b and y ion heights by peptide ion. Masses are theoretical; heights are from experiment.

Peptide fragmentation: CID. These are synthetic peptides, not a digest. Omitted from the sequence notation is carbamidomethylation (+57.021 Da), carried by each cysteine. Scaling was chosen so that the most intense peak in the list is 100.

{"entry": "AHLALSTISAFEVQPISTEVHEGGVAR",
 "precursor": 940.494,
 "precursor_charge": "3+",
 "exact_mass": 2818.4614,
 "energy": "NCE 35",
 "peaks": [[322.187, 13, "b3"], [345.224, 2, "y3"], [363.188, 2, "y7 2+"], [393.224, 10, "b4"], [402.246, 1, "y4"], [404.240, 2, "b8 2+"], [447.756, 3, "b9 2+"], [459.267, 7, "y5"], [477.244, 1, "y9 2+"], [506.309, 20, "b5"], [527.767, 4, "y10 2+"], [556.809, 2, "b11 2+"], [571.283, 5, "y11 2+"], [588.310, 10, "y6"], [593.341, 8, "b6"], [621.330, 3, "b12 2+"], [627.826, 4, "y12 2+"], [670.864, 2, "b13 2+"], [676.352, 34, "y13 2+"], [694.388, 5, "b7"], [725.369, 9, "y7"], [734.893, 5, "b14 2+"], [740.381, 13, "y14 2+"], [783.420, 4, "b15 2+"], [789.915, 34, "y15 2+"], [807.472, 35, "b8"], [824.437, 16, "y8"], [839.962, 11, "b16 2+"], [854.437, 16, "y16 2+"], [883.478, 14, "b17 2+"], [894.504, 17, "b9"], [953.480, 9, "y9"], [963.489, 29, "y18 2+"], [965.541, 9, "b10"], [998.523, 3, "b19 2+"], [1007.005, 98, "y19 2+"], [1048.057, 3, "b20 2+"], [1054.528, 15, "y10"], [1063.547, 36, "y20 2+"], [1112.610, 15, "b11"], [1114.071, 42, "y21 2+"], [1116.587, 3, "b21 2+"], [1141.560, 12, "y11"], [1157.587, 100, "y22 2+"], [1181.108, 9, "b22 2+"], [1209.619, 3, "b23 2+"], [1214.129, 29, "y23 2+"], [1238.129, 4, "b24 2+"], [1241.652, 11, "b12"], [1249.648, 67, "y24 2+"], [1254.644, 5, "y12"], [1287.664, 5, "b25 2+"], [1306.190, 86, "y25 2+"], [1323.182, 5, "b26 2+"], [1340.721, 13, "b13"], [1351.696, 45, "y13"], [1468.779, 13, "b14"], [1479.755, 10, "y14"], [1578.823, 2, "y15"], [1854.934, 2, "y17"]]}

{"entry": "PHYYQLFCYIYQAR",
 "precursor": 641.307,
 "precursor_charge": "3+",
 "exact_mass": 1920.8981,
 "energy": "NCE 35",
 "peaks": [[235.119, 2, "b2"], [246.156, 7, "y2"], [269.143, 1, "y4 2+"], [325.685, 4, "y5 2+"], [345.156, 2, "b5 2+"], [374.215, 21, "y3"], [398.182, 2, "b3"], [401.698, 8, "b6 2+"], [407.216, 9, "y6 2+"], [475.232, 21, "b7 2+"], [487.232, 24, "y7 2+"], [537.278, 100, "y4"], [555.247, 48, "b8 2+"], [560.766, 13, "y8 2+"], [561.246, 16, "b4"], [617.308, 8, "y9 2+"], [650.362, 33, "y5"], [681.337, 4, "y10 2+"], [689.304, 9, "b5"], [693.321, 79, "b10 2+"], [762.869, 2, "y11 2+"], [774.853, 26, "b11 2+"], [802.388, 23, "b6"], [813.425, 43, "y6"], [838.882, 29, "b12 2+"], [844.401, 1, "y12 2+"], [874.401, 22, "b13 2+"], [949.457, 15, "b7"], [973.456, 33, "y7"], [1109.487, 9, "b8"], [1120.524, 4, "y8"], [1272.551, 8, "b9"], [1385.635, 2, "b10"]]}

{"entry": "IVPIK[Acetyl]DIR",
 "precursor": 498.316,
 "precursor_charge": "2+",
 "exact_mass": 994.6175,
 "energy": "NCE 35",
 "peaks": [[213.160, 6, "b2"], [288.203, 4, "y2"], [392.240, 100, "y6 2+"], [708.429, 1, "b6"], [783.472, 24, "y6"]]}

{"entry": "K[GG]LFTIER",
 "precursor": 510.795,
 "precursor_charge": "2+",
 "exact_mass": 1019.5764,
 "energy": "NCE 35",
 "peaks": [[175.119, 4, "y1"], [304.162, 11, "y2"], [356.229, 30, "b2"], [417.246, 8, "y3"], [503.298, 19, "b3"], [518.293, 25, "y4"], [604.345, 4, "b4"], [665.362, 100, "y5"], [717.429, 7, "b5"], [778.446, 8, "y6"], [846.472, 5, "b6"]]}

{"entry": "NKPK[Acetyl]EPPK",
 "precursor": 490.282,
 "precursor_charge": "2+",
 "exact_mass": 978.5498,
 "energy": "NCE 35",
 "peaks": [[243.145, 9, "b2"], [244.166, 3, "y2"], [341.218, 29, "y3"], [369.213, 7, "y6 2+"], [433.261, 6, "y7 2+"], [470.261, 1, "y4"], [639.346, 22, "b5"], [640.366, 7, "y5"], [736.399, 2, "b6"], [737.419, 100, "y6"]]}

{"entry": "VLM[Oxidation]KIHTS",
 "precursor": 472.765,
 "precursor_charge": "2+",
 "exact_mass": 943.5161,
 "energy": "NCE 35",
 "peaks": [[207.098, 20, "y2"], [213.160, 34, "b2"], [344.156, 16, "y3"], [360.195, 8, "b3"], [366.689, 49, "y6 2+"], [369.720, 15, "b6 2+"], [420.244, 100, "b7 2+"], [423.231, 51, "y7 2+"], [457.241, 16, "y4"], [488.290, 8, "b4"], [585.336, 25, "y5"], [601.374, 15, "b5"], [732.371, 90, "y6"], [738.433, 39, "b6"], [845.455, 5, "y7"]]}

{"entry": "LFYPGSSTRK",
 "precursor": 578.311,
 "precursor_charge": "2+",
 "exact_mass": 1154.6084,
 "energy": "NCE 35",
 "peaks": [[261.160, 32, "b2"], [318.177, 1, "y6 2+"], [366.704, 22, "y7 2+"], [404.262, 1, "y3"], [424.223, 12, "b3"], [448.235, 78, "y8 2+"], [491.294, 3, "y4"], [505.259, 1, "b9 2+"], [521.769, 8, "y9 2+"], [635.347, 8, "y6"], [732.400, 100, "y7"], [895.463, 16, "y8"], [1009.510, 3, "b9"]]}

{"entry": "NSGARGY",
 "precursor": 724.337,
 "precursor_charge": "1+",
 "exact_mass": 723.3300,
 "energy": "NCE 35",
 "peaks": [[259.104, 16, "b3"], [330.141, 18, "b4"], [395.204, 7, "y3"], [466.241, 4, "y4"], [486.242, 100, "b5"], [523.262, 15, "y5"], [543.263, 35, "b6"], [610.294, 18, "y6"]]}

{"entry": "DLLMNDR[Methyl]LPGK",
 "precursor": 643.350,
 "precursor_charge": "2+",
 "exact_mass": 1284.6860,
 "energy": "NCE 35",
 "peaks": [[204.134, 3, "y2"], [229.118, 24, "b2"], [301.187, 45, "y3"], [342.202, 25, "b3"], [407.233, 4, "y7 2+"], [414.271, 8, "y4"], [473.243, 35, "b4"], [529.295, 68, "y9 2+"], [570.298, 2, "b10 2+"], [584.388, 56, "y5"], [585.837, 84, "y10 2+"], [587.286, 5, "b5"], [699.415, 14, "y6"], [702.313, 14, "b6"], [813.458, 54, "y7"], [872.429, 13, "b7"], [944.498, 55, "y8"], [985.514, 100, "b8"], [1057.582, 12, "y9"], [1139.588, 11, "b10"]]}

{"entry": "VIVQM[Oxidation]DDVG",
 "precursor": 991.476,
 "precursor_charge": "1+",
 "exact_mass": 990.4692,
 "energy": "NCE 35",
 "peaks": [[552.197, 3, "y5"], [587.322, 5, "b5"], [680.256, 12, "y6"], [702.349, 5, "b6"], [779.324, 10, "y7"], [817.376, 23, "b7"], [916.444, 100, "b8"]]}

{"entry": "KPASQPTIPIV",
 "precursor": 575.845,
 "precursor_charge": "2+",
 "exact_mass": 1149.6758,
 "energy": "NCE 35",
 "peaks": [[226.155, 1, "b2"], [328.223, 57, "y3"], [384.224, 2, "b4"], [441.307, 2, "y4"], [460.764, 12, "b9 2+"], [512.283, 7, "b5"], [517.306, 28, "b10 2+"], [639.408, 6, "y6"], [710.383, 2, "b7"], [823.467, 100, "b8"], [1033.604, 2, "b10"]]}

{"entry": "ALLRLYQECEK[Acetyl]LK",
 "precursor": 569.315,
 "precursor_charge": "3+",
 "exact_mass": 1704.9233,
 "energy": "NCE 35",
 "peaks": [[185.128, 9, "b2"], [260.197, 5, "y2"], [284.202, 2, "b5 2+"], [298.213, 2, "b3"], [360.191, 10, "y5 2+"], [365.734, 9, "b6 2+"], [424.713, 8, "y6 2+"], [430.302, 42, "y3"], [454.314, 10, "b4"], [488.742, 14, "y7 2+"], [494.285, 33, "b8 2+"], [559.345, 17, "y4"], [574.300, 4, "b9 2+"], [626.816, 3, "y9 2+"], [638.821, 3, "b10 2+"], [704.866, 11, "y10 2+"], [719.376, 32, "y5"], [723.874, 18, "b11 2+"], [730.461, 16, "b6"], [761.408, 100, "y11 2+"], [780.416, 33, "b12 2+"], [817.950, 5, "y12 2+"], [848.418, 37, "y6"], [858.520, 10, "b7"], [976.477, 9, "y7"], [987.562, 5, "b8"]]}